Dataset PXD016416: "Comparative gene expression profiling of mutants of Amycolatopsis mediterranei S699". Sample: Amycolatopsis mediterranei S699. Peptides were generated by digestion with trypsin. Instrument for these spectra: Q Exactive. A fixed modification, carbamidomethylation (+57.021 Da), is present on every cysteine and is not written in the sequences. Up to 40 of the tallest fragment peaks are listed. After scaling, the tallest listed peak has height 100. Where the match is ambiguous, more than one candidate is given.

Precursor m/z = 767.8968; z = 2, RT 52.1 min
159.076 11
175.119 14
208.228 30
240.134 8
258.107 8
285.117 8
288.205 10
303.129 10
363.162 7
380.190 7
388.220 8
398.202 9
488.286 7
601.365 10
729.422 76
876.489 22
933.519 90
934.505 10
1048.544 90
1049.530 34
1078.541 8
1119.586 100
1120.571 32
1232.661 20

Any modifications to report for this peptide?
No reportable modification.

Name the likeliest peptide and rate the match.
GTGSLADGFGALAELR
Conf.: 0.99

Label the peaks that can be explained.
159.08 [b2]; 175.12 [y1]; 285.12 [b4-H2O]; 288.21 [y2]; 303.13 [b4]; 398.20 [b5-H2O]; 488.29 [y4]; 601.37 [y5]; 729.42 [y7]; 876.49 [y8]; 933.52 [y9]; 1048.54 [y10]; 1119.59 [y11]; 1232.66 [y12]